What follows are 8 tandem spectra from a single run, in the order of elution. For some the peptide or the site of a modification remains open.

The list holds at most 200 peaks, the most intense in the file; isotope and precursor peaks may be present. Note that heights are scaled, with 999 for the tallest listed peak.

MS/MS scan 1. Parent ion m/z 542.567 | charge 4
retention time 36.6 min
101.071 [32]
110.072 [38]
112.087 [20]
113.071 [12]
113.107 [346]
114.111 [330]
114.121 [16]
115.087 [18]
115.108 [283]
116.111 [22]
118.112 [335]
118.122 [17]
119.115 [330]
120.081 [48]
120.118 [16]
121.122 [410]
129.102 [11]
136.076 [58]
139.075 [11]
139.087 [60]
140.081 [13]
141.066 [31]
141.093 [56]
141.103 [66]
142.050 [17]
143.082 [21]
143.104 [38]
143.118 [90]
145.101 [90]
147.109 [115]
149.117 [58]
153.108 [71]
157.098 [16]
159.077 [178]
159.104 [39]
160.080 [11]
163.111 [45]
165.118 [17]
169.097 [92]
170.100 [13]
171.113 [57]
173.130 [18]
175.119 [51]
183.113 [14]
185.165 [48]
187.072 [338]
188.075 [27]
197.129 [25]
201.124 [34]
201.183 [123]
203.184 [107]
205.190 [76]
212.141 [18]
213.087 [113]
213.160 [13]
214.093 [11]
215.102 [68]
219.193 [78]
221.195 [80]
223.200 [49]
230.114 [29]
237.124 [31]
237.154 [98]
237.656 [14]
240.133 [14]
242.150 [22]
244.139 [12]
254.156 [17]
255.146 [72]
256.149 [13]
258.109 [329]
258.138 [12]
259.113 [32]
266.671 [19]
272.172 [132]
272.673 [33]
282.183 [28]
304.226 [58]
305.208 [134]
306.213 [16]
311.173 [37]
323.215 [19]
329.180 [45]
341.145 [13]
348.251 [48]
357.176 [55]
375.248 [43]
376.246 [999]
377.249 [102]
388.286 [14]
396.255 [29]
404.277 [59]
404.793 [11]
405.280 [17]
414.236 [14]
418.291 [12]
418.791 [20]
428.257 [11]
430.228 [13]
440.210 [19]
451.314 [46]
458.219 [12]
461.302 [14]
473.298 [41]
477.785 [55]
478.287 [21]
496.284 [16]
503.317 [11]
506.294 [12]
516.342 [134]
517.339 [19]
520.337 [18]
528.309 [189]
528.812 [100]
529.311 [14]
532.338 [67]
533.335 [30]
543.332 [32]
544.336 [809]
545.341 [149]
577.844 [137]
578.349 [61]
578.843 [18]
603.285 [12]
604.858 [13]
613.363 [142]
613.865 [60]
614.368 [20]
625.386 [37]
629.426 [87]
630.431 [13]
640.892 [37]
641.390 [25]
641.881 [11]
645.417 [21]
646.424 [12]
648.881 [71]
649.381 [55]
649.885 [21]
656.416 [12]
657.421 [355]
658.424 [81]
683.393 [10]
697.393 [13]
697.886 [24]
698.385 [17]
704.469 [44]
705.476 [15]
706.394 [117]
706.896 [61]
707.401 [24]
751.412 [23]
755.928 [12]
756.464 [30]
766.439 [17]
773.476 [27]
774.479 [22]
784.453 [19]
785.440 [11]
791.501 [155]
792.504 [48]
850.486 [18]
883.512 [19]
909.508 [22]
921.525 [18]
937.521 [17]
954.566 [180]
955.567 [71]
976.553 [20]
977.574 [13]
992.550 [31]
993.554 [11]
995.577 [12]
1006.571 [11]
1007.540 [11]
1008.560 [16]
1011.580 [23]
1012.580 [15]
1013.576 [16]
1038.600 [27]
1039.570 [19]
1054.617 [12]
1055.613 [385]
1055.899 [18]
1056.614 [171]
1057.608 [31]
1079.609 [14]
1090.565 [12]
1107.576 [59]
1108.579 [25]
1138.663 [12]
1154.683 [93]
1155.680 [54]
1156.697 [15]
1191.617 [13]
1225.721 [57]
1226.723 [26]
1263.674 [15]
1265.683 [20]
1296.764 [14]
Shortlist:
- [+304.2054]-APALVN[+0.9840]AAVTYSK[+304.2054]PR, probability 90%
Modifications: an iTRAQ 8-plex tag on the N-terminus, deamidation on N6 and an iTRAQ 8-plex tag on K13; Calculated monoisotopic mass: 2166.2622 Da
Fragment annotation:
376.246 b1
544.336 b3
121.122 reporter ion
1055.613 y6
657.421 b4
113.107 reporter ion
187.072 int. N[+0.9840]A
118.112 reporter ion
119.115 reporter ion
114.111 reporter ion
258.109 int. N[+0.9840]AA
115.108 reporter ion
528.309 y6++
954.566 y5
159.077 int. N[+0.9840]A-CO
1056.614 y6 13C
791.501 y4
545.341 b3 13C
613.363 y8++
577.844 y7++
516.342 a3
272.172 y2
706.394 y10++
377.249 b1 13C
528.812 y6++ 13C
1154.683 y7
169.097 int. PA
143.118 int. AV-CO
629.426 a4
658.424 b4 13C
255.146 y2-NH3
955.567 y5 13C
648.881 y9++
215.102 int. VN[+0.9840]
141.103 int. PA-CO
578.349 y7++ 13C
706.896 y10++ 13C
613.865 y8++ 13C
136.076 Imm-Y
1225.721 y8
171.113 int. AV
477.785 y5++
357.176 int. VN[+0.9840]AA
649.381 y9++ 13C
1155.680 y7 13C
175.119 y1
348.251 a1
792.504 y4 13C
185.165 int. LV-CO
704.469 y3
473.298 b2
201.124 int. VT
259.113 int. N[+0.9840]AA 13C
396.255 y4++
282.183 int. PAL
188.075 int. N[+0.9840]A 13C
1038.600 y6-NH3
1226.723 y8 13C
707.401 y10++ 13C2
697.886 y10-NH3++
116.111 reporter ion
242.150 int. AAV
649.885 y9++ 13C2
478.287 y5++ 13C
143.082 int. AA
614.368 y8++ 13C2
112.087 Imm-R-NH3
784.453 int. TYSK[+304.2054]
115.087 int. AA-CO
520.337 int. SK[+304.2054]
173.130 int. VT-CO
698.385 y10-NH3++ 13C
118.122 reporter ion
120.118 reporter ion
114.121 reporter ion
705.476 y3 13C
1296.764 y9
183.113 int. VT-H2O
529.311 y6++ 13C2
604.858 y8-NH3++
170.100 int. PA 13C
213.160 int. LV
630.431 a4 13C
697.393 y10-H2O++
256.149 y2-NH3 13C
995.577 b8-H2O
755.928 y11++
160.080 int. N[+0.9840]A-CO 13C

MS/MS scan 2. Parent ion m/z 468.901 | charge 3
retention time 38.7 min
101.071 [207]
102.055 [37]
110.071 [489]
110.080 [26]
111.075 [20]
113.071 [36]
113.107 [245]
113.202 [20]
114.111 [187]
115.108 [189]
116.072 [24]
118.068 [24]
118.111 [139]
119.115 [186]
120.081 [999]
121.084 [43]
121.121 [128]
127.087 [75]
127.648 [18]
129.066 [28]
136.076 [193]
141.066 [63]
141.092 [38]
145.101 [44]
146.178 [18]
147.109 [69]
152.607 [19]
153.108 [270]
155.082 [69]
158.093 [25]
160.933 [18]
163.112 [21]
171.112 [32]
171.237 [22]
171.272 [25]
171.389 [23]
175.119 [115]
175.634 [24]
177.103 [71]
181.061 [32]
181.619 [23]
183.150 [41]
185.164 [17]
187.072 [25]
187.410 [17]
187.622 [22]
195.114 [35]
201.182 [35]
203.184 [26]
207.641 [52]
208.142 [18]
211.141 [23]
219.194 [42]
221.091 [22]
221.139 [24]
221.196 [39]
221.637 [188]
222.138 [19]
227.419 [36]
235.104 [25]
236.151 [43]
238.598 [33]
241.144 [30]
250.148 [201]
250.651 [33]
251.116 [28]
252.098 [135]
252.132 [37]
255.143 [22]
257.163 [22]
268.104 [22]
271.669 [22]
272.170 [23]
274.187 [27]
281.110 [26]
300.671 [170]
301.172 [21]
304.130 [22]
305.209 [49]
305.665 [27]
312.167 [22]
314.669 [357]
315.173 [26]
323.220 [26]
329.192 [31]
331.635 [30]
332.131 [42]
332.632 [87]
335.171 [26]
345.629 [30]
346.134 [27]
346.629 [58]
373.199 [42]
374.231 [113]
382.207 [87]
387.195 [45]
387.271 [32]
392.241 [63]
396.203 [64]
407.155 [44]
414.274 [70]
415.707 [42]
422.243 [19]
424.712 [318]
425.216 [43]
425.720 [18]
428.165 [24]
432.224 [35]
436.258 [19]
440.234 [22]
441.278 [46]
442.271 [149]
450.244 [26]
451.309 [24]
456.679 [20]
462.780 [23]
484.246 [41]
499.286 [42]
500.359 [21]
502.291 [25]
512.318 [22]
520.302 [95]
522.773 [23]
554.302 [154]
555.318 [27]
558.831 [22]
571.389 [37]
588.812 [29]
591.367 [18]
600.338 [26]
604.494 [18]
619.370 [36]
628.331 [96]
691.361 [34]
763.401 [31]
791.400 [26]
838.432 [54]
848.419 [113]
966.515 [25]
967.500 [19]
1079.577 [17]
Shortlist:
- [+304.2054]-HGEHYDSVR selected as M+1, probability 70%
Fragment annotation:
110.071 Imm-H
314.669 b3++
113.107 reporter ion
250.148 b2++
136.076 Imm-Y
115.108 reporter ion
221.637 b1++
114.111 reporter ion
119.115 reporter ion
442.271 b1
118.111 reporter ion
121.121 reporter ion
175.119 y1
628.331 b3
414.274 a1
305.209 cleaved tag
499.286 b2
102.055 Imm-E
250.651 b2++ 13C
241.144 b2-H2O++
305.665 b3-H2O++
274.187 y2
315.173 b3++ 13C
600.338 a3
158.093 y1-NH3
257.163 y2-NH3
111.075 Imm-H 13C
222.138 b1++ 13C

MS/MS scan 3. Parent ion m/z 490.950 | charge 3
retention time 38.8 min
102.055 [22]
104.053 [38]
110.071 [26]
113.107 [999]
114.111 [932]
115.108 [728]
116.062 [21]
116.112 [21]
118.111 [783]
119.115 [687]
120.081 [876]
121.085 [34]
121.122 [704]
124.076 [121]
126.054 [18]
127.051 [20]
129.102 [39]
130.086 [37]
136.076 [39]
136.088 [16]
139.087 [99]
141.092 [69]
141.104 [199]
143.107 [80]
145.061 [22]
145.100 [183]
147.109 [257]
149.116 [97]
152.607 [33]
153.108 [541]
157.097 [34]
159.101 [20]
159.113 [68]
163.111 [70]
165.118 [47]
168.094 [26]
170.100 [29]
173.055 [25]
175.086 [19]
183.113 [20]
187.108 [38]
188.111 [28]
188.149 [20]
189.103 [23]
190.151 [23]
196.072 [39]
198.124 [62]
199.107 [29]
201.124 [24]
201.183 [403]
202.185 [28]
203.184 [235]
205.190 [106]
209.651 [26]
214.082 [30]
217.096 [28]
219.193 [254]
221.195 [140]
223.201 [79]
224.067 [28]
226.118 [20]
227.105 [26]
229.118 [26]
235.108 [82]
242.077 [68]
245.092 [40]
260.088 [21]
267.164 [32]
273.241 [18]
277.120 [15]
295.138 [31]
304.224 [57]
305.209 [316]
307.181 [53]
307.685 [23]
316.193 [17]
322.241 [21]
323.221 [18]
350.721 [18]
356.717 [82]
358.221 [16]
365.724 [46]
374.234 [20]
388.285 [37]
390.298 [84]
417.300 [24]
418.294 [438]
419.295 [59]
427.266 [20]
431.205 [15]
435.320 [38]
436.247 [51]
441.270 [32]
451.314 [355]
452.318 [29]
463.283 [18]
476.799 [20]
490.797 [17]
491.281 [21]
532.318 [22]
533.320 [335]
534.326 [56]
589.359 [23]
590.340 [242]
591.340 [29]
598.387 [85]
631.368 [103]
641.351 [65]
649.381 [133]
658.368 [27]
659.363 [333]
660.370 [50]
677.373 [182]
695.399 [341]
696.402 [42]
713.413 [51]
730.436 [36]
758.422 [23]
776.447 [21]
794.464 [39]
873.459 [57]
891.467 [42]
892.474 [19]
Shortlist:
- [+304.2054]-LDGSVD[-18.0106]FK[+304.2054], probability 85%
Modifications: an iTRAQ 8-plex tag on the N-terminus, dehydration on D6 and an iTRAQ 8-plex tag on K8; Calculated monoisotopic mass: 1469.8340 Da
Fragment annotation:
113.107 reporter ion
114.111 reporter ion
118.111 reporter ion
115.108 reporter ion
121.122 reporter ion
119.115 reporter ion
418.294 b1
451.314 y1
695.399 y3
533.320 b2
659.363 b4-H2O
305.209 cleaved tag
590.340 b3
677.373 b4
649.381 a4
598.387 y2
390.298 a1
242.077 int. DGS-H2O
419.295 b1 13C
873.459 b6
534.326 b2 13C
660.370 b4-H2O 13C
696.402 y3 13C
794.464 y4
591.340 b3 13C
452.318 y1 13C
758.422 b5-H2O
260.088 int. DGS
116.112 reporter ion
776.447 b5

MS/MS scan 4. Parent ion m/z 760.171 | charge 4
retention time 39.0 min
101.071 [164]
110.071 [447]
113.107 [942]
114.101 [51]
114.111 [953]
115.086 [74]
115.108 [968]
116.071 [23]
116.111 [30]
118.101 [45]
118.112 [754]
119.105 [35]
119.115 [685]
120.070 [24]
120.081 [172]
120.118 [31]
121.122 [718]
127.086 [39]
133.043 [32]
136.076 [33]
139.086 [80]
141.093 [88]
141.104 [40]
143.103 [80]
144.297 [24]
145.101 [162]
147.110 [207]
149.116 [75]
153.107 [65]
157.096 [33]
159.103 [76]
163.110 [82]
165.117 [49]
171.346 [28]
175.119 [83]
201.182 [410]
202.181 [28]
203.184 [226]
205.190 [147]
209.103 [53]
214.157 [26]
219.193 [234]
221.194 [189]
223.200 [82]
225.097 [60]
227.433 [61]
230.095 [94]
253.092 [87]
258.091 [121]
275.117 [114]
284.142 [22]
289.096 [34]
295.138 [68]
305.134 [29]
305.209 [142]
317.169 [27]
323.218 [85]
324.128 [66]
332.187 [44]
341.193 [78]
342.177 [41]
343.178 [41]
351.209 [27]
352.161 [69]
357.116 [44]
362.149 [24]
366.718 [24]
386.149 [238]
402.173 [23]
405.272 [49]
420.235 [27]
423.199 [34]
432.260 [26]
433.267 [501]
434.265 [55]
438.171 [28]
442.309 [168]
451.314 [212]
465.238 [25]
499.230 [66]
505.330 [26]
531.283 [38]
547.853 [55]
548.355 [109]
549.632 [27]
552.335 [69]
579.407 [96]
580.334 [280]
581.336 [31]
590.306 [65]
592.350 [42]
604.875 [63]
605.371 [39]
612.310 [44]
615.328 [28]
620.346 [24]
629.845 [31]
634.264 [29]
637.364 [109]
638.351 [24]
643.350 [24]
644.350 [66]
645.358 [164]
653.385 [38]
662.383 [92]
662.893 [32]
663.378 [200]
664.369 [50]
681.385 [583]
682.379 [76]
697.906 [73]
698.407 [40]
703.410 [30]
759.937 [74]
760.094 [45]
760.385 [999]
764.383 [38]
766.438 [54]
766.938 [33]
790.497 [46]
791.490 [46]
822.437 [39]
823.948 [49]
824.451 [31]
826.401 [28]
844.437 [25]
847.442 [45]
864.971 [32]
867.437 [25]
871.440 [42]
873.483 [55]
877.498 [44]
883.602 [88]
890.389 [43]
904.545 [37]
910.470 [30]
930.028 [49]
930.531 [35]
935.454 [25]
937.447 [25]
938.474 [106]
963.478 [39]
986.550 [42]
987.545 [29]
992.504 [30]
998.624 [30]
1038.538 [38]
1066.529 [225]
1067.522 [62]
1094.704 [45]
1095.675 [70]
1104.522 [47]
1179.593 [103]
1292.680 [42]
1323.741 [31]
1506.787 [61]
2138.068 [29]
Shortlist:
- [+304.2054]-QFTPC[+57.0215]QLLVDHAN[+0.9840]NPNK[+304.2054]K[+304.2054], probability 80%
- [+304.2054]-QFTPC[+57.0215]QLLVDHANNPN[+0.9840]K[+304.2054]K[+304.2054], probability 10%
- [+304.2054]-QFTPC[+57.0215]QLLVDHANN[+0.9840]PNK[+304.2054]K[+304.2054], probability 5%
Fragment annotation under the best match:
115.108 reporter ion
114.111 reporter ion
113.107 reporter ion
118.112 reporter ion
121.122 reporter ion
119.115 reporter ion
681.385 b3
433.267 b1
110.071 Imm-H
580.334 b2
1066.529 b6
451.314 y1
663.378 b3-H2O
442.309 y2++
101.071 Imm-Q
305.209 cleaved tag
938.474 b5
1179.593 b7
662.383 y6++
883.602 y2
697.906 y7++
552.335 a2
352.161 int. VDH
324.128 int. DHA
499.230 int. PC[+57.0215]QL
604.875 y5++
1506.787 b10
547.853 y4++
873.483 y10++
766.438 y8++
114.101 reporter ion
664.369 b3-NH3
405.272 a1
930.028 y11++
823.948 y9++
118.101 reporter ion
1094.704 y4
612.310 int. PC[+57.0215]QLL
986.550 y12++
1292.680 b8
698.407 y7++ 13C
605.371 y5++ 13C
822.437 b11++
963.478 b14-H2O++
653.385 a3
930.531 y11++ 13C
119.105 reporter ion
766.938 y8++ 13C
864.971 y10-NH3++
133.043 Imm-C(cam)
581.336 b2 13C
824.451 y9++ 13C
120.118 reporter ion
116.111 reporter ion
910.470 a5
438.171 int. HAN[+0.9840]N
549.632 y9+++
465.238 int. LVDH
620.346 y11+++

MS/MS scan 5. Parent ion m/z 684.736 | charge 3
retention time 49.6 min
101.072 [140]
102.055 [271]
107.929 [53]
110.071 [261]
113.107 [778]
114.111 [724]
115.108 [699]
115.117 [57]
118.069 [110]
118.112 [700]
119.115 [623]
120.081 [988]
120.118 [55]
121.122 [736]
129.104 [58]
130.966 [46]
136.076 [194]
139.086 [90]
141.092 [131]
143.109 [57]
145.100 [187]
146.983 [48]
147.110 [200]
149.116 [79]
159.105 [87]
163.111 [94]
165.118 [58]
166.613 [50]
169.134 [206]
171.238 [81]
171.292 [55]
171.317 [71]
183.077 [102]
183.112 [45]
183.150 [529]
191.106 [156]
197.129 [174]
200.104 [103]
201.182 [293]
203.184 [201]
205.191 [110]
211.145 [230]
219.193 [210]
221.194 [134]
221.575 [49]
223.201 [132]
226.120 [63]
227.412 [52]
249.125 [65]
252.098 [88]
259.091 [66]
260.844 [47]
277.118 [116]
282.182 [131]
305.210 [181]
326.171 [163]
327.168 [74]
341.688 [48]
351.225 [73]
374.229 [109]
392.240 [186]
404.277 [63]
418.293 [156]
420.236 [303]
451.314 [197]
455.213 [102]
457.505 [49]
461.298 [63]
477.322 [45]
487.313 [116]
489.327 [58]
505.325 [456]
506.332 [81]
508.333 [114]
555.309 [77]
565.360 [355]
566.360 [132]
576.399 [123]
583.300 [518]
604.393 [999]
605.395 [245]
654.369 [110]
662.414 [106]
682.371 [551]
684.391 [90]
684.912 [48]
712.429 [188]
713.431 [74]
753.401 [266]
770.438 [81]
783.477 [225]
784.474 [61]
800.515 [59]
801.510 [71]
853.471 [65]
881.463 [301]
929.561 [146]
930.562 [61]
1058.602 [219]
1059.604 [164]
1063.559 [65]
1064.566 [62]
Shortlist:
- [+304.2054]-SLVPVEEPIAFGGK[+304.2054] selected as M+1, probability 99%
Modifications: an iTRAQ 8-plex tag on the N-terminus and an iTRAQ 8-plex tag on K14; Calculated monoisotopic mass: 2050.1924 Da; Protein: Death-associated protein kinase 1 (DAPK1, A0A8C2QWW2); Location: 906-919
Fragment annotation:
604.393 b3
113.107 reporter ion
121.122 reporter ion
114.111 reporter ion
118.112 reporter ion
115.108 reporter ion
119.115 reporter ion
505.325 b2
565.360 y3
102.055 Imm-E
605.395 b3 13C
783.477 y5
1058.602 b7
451.314 y1
712.429 y4
392.240 b1
305.210 cleaved tag
1059.604 b7 13C
326.171 int. PVE
929.561 b6
566.360 y3 13C
282.182 int. PIA
576.399 a3
487.313 b2-H2O
508.333 y2
455.213 int. PVEE
506.332 b2 13C
713.431 y4 13C
930.562 b6 13C
784.474 y5 13C
800.515 b5
115.117 reporter ion
120.118 reporter ion

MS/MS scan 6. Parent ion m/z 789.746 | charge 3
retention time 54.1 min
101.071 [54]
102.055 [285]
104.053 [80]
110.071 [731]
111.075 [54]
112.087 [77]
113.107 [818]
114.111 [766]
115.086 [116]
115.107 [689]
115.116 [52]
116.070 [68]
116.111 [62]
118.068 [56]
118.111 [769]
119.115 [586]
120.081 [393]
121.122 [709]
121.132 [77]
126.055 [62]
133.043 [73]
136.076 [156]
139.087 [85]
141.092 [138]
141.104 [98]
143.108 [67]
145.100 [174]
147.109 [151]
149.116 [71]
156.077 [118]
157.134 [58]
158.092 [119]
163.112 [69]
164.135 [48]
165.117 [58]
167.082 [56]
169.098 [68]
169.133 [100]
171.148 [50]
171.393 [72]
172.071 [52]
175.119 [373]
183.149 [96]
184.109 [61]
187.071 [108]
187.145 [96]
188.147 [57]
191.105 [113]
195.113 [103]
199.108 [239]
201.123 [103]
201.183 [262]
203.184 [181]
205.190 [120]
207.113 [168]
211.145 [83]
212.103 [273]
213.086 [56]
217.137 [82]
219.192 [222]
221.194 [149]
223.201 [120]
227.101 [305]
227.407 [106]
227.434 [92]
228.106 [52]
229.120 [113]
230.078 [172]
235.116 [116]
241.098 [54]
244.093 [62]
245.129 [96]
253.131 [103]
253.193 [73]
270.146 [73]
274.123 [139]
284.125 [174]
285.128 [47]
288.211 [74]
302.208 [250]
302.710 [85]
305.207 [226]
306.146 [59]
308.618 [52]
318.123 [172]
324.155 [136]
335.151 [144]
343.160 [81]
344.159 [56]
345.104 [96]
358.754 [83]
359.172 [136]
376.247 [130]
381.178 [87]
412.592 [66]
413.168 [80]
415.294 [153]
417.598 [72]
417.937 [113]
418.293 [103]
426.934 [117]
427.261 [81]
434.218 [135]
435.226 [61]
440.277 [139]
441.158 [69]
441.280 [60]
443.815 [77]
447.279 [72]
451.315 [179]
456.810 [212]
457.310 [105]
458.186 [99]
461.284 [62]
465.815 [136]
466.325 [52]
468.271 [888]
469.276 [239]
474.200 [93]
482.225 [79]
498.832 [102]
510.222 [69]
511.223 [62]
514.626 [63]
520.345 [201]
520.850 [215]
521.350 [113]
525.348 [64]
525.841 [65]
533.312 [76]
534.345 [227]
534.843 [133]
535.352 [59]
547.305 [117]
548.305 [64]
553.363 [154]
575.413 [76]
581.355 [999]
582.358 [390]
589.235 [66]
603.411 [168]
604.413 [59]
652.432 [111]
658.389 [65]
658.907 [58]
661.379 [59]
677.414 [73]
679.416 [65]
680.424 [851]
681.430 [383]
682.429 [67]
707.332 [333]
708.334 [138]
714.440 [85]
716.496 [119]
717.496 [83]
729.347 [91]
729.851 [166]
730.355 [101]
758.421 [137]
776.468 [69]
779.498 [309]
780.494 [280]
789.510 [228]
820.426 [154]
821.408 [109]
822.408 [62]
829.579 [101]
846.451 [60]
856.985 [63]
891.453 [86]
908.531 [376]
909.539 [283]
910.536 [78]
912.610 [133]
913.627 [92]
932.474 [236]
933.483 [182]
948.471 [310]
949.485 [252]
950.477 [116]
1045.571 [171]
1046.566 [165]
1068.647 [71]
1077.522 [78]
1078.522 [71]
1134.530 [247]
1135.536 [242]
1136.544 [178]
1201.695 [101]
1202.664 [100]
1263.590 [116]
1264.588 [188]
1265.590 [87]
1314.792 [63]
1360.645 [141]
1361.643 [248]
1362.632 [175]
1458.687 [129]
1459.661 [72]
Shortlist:
- [+304.2054]-YLVVEPPEGEGALC[+57.0215]LVC[+57.0215]R selected as M+2, probability 99%
Modifications: an iTRAQ 8-plex tag on the N-terminus, carbamidomethylation on C14 and carbamidomethylation on C17; Calculated monoisotopic mass: 2364.2124 Da; Protein: EPM2A interacting protein 1 (EPM2AIP1, A0A452DST6); Location: 26-43
Fragment annotation:
581.355 b2
468.271 b1
680.424 b3
113.107 reporter ion
118.111 reporter ion
114.111 reporter ion
121.122 reporter ion
115.107 reporter ion
119.115 reporter ion
582.358 b2 13C
681.430 b3 13C
908.531 b5
175.119 y1
707.332 y5
948.471 y8
779.498 b4
102.055 Imm-E
909.539 b5 13C
1361.643 y12 13C
1134.530 y10
1135.536 y10 13C
469.276 b1 13C
1264.588 y11 13C
1136.544 y10 13C2
284.125 int. PEG
318.123 y2-NH3
729.851 y13++ 13C
136.076 Imm-Y
820.426 y6
553.363 a2
335.151 y2
1360.645 y12
440.277 a1
708.334 y5 13C
324.155 int. EPP
434.218 y3
158.092 y1-NH3
547.305 y4
1263.590 y11
652.432 a3
730.355 y13++ 13C2
729.347 y13++
381.178 int. PPEG
1265.590 y11 13C2
891.453 y7
413.168 int. PEGE
1077.522 y9
910.536 b5 13C2
112.087 Imm-R-NH3
133.043 Imm-C(cam)
1078.522 y9 13C
510.222 int. PPEGE
682.429 b3 13C2
548.305 y4 13C
116.111 reporter ion
511.223 int. PPEGE 13C
244.093 int. GEG
441.280 a1 13C
306.146 int. EPP-H2O
115.116 reporter ion
285.128 int. PEG 13C

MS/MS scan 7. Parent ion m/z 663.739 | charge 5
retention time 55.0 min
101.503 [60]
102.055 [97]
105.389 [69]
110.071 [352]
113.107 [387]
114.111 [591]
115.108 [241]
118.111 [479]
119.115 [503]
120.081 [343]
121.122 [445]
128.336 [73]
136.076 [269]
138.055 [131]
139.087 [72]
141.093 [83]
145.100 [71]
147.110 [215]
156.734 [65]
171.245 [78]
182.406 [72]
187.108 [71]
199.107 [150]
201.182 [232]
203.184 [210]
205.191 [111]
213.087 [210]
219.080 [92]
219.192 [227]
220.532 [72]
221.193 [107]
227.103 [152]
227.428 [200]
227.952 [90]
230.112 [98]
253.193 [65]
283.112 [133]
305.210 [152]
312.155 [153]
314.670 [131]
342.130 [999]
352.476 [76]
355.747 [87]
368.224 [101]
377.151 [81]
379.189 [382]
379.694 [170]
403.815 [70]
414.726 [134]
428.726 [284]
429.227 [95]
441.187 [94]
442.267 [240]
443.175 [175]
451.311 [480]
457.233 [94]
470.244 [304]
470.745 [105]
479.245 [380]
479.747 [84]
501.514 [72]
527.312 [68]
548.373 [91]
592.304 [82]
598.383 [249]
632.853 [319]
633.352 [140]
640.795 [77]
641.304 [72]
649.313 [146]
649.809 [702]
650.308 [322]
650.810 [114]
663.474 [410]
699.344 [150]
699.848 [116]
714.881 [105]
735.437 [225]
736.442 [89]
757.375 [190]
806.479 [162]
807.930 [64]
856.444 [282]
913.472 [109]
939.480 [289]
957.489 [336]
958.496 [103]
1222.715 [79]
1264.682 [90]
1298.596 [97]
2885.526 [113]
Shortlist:
- [+304.2054]-HGEEVTPEDVLSAAM[+15.9949]YPDVFAHFK[+304.2054] selected as M+1, probability 99%
Modifications: an iTRAQ 8-plex tag on the N-terminus, oxidation on M15 and an iTRAQ 8-plex tag on K24; Calculated monoisotopic mass: 3312.6586 Da; Protein: Pyruvate carboxylase (PC, A0A8C2RKU1); Location: 1031-1054
Fragment annotation:
342.130 int. PED
649.809 b9++
114.111 reporter ion
119.115 reporter ion
451.311 y1
118.111 reporter ion
121.122 reporter ion
113.107 reporter ion
379.189 b4++
479.245 b6++
110.071 Imm-H
957.489 b6
650.308 b9++ 13C
632.853 y8++
470.244 b6-H2O++
939.480 b6-H2O
428.726 b5++
856.444 b5
136.076 Imm-Y
598.383 y2
115.108 reporter ion
442.267 b1
735.437 y3
213.087 int. PD
757.375 b4
443.175 int. TPED
379.694 b4++ 13C
806.479 y4
312.155 int. PDV
305.210 cleaved tag
227.103 int. PE
699.344 b10++
199.107 int. TP
633.352 y8++ 13C
314.670 b3++
699.848 b10++ 13C
650.810 b9++ 13C2
470.745 b6-H2O++ 13C
958.496 b6 13C
368.224 y3++
230.112 int. SAA
102.055 Imm-E
1298.596 b9
429.227 b5++ 13C
219.080 int. AM[+15.9949]
1264.682 y8
736.442 y3 13C
479.747 b6++ 13C
592.304 b8++
640.795 b9-H2O++

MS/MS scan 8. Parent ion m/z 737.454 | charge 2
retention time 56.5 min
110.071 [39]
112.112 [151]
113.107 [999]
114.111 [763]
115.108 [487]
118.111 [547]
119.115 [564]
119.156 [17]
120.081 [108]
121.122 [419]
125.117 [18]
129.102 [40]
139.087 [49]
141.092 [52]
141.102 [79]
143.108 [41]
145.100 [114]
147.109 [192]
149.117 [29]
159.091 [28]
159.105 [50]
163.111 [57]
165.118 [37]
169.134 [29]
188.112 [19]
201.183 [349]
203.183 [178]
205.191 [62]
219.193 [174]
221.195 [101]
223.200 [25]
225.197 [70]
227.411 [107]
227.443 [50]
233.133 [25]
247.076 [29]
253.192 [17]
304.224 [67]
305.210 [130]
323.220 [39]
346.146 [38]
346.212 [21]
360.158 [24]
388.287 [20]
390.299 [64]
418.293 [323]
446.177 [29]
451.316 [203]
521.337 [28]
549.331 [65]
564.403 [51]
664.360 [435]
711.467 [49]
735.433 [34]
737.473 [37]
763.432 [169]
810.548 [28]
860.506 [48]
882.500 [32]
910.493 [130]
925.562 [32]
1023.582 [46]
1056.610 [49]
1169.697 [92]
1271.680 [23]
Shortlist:
- [+304.2054]-LMN[+0.9840]VFLK[+304.2054], probability 99%
Modifications: an iTRAQ 8-plex tag on the N-terminus, deamidation on N3 and an iTRAQ 8-plex tag on K7; Calculated monoisotopic mass: 1472.8886 Da
Fragment annotation:
113.107 reporter ion
114.111 reporter ion
119.115 reporter ion
118.111 reporter ion
115.108 reporter ion
664.360 b3
121.122 reporter ion
418.293 b1
451.316 y1
763.432 b4
910.493 b5
305.210 cleaved tag
549.331 b2
390.299 a1
564.403 y2
711.467 y3
1056.610 y6
1023.582 b6
735.433 a4
882.500 a5
925.562 y5
810.548 y4
521.337 a2

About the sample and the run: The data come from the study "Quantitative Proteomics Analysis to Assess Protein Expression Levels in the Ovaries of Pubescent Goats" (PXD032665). The sample originates from Capra hircus. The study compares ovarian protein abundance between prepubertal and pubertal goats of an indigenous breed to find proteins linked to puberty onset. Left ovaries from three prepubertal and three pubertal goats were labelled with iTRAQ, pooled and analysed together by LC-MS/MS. Sample details: strain: Anhui white goat; material: ovary; itraq mix: prepubertal and pubertal ovaries. The proteins were cleaved with trypsin. The measurements were made on Q Exactive HF.